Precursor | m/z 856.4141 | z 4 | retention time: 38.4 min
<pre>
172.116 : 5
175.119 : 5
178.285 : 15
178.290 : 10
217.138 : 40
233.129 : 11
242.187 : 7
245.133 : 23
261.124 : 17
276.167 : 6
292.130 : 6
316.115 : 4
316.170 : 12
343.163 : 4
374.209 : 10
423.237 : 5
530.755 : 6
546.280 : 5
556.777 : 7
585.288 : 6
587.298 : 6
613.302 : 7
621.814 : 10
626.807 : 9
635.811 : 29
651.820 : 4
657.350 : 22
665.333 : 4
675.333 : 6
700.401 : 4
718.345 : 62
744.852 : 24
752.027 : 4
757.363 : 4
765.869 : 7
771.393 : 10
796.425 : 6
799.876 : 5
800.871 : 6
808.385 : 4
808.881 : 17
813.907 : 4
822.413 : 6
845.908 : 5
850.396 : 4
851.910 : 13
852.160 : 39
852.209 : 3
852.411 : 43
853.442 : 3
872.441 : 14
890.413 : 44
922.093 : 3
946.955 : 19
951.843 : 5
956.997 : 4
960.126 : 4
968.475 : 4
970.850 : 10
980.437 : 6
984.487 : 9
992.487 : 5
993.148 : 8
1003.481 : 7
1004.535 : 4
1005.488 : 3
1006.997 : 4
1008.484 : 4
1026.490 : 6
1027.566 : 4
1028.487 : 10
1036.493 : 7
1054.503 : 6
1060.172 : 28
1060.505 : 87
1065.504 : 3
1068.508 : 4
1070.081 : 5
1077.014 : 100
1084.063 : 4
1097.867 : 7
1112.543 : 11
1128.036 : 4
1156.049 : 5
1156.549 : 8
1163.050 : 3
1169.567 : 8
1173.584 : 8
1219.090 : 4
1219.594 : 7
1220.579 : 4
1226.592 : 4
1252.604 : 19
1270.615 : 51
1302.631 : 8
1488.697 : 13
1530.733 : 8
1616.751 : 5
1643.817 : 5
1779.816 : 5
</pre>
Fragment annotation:
175.12	y1 +R
276.17	y2 +T
423.24	y3 +F
657.35	y5 +PH
771.39	y6 +N
872.44	y7 +T
1003.48	y8 +M
1060.51	y9 +G
530.76	y9++
1173.58	y10 +I
587.30	y10++
1302.63	y11 +E
651.82	y11++
1488.70	y13 +GE
744.85	y13++
1616.75	y14 +Q
808.88	y14++
1779.82	y15 +Y
890.41	y15++
946.96	y16++ +I
1028.49	y17++ +Y
1077.01	y18++ +P
718.35	y18+++
752.03	y19+++ +T
1156.05	y20++ +G
922.09	y24+++
1036.49	y27+++ +MVL
1060.17	y28+++ +A
1097.87	y29+++ +L
245.13	b2 +ML
316.17	b3 +A
546.28	b5 +MV
796.43	b7 +LH
853.44	b8 +G
984.49	b9 +M
1112.54	b10 +Q
556.78	b10++
1169.57	b11 +G
585.29	b11++
1270.62	b12 +T
635.81	b12++
1530.73	b14 +PY
765.87	b14++
1643.82	b15 +I
822.41	b15++
799.88	y14-H2O++
1068.51	y18-NH3++
1252.60	b12-H2O
626.81	b12-H2O++
675.33	b13-H2O++
757.36	b14-NH3++
217.14	a2
851.91	prec-H2O++++
852.16	prec-NH3++++
233.13	int PY-CO
261.12	int PY
292.13	int YQ
316.12	int GEE
374.21	int PYI
665.33	int PYIYQ
852.41	prec-NH3++++ isotope
1156.55	y20++ isotope
Suggested sequence: MLAMVLHGMQGTPYIYQGEEIGMTNPHFTR
Confidence in the match: high
Runners-up: none close
Modified residues: none
Molecular formula: C151H232N40O43S4
Monoisotopic mass: 3421.6080 Da
Precursor error: +5.6 ppm
Backbone bonds with an ion: 26 of 29
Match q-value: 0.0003
Source protein: Trehalose-6-phosphate hydrolase (treC, P28904)
Location: 346-375
Taxon: Escherichia coli

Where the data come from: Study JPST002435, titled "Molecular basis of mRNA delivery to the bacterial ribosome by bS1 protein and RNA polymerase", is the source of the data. The sample derives from Escherichia coli. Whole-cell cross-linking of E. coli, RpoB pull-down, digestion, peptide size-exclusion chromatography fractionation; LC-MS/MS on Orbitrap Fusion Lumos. Recorded for this sample: fraction: peptide SEC fraction 5. Proteins were proteolysed with trypsin. The mass spectrometer used was Orbitrap Fusion Lumos, with HCD as the fragmentation method.